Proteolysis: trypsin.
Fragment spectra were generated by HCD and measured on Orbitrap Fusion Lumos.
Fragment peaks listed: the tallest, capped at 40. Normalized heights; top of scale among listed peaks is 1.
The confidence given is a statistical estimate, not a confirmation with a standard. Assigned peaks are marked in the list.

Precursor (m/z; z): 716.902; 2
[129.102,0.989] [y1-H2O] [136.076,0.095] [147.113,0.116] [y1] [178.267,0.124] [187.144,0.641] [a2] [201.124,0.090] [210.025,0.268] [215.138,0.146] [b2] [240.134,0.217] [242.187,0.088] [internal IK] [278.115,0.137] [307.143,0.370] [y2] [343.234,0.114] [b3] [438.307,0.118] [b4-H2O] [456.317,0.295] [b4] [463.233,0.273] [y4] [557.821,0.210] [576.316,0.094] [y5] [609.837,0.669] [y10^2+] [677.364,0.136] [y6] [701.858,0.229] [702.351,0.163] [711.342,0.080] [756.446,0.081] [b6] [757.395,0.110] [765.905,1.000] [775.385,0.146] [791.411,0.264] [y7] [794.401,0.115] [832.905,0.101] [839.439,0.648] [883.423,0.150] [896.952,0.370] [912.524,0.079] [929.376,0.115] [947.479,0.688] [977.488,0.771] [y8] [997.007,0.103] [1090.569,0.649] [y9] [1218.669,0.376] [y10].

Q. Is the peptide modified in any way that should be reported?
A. Yes, the following: carbamidomethylation on C11.

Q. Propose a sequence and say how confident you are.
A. TIKLWNTLGVC[Carbamidomethyl]K
Chance of being right: 0.99
Close rivals: -